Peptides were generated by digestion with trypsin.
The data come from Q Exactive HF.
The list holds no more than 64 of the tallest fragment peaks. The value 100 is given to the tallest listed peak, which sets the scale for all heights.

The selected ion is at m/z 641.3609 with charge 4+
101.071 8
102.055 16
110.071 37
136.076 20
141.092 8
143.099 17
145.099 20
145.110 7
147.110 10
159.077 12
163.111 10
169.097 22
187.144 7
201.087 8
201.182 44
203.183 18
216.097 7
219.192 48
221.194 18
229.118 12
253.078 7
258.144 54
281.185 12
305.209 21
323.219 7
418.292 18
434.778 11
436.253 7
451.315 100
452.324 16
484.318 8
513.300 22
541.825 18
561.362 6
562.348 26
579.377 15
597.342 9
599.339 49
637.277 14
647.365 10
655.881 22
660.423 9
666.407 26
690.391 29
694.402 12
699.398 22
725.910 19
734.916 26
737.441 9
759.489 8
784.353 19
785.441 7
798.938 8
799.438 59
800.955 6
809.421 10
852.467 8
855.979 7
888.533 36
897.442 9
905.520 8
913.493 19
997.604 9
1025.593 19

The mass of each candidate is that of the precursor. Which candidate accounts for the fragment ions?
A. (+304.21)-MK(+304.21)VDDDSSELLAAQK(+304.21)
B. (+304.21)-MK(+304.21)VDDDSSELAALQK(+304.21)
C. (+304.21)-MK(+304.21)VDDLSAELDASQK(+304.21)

(C)

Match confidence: 99%
Peak labels: 101.071 [imm Q]; 102.055 [imm E]; 159.077 [internal-SA]; 201.087 [internal-AE]; 216.097 [internal-SQ]; 229.118 [internal-DL]; 305.209 [tag ion]; 434.778 [b2^2]; 436.253 [b1]; 451.315 [y1]; 484.318 [b3^2]; 541.825 [b4^2]; 561.362 [y2-18]; 562.348 [y2-17]; 579.377 [y2]; 599.339 [b5^2]; 647.365 [b6-17^2]; 655.881 [b6^2]; 666.407 [y3]; 690.391 [b7-18^2]; 699.398 [b7^2]; 725.910 [b8-18^2]; 734.916 [b8^2]; 737.441 [y4]; 799.438 [b9^2]; 852.467 [y5]; 855.979 [b10^2]; 913.493 [b11^2]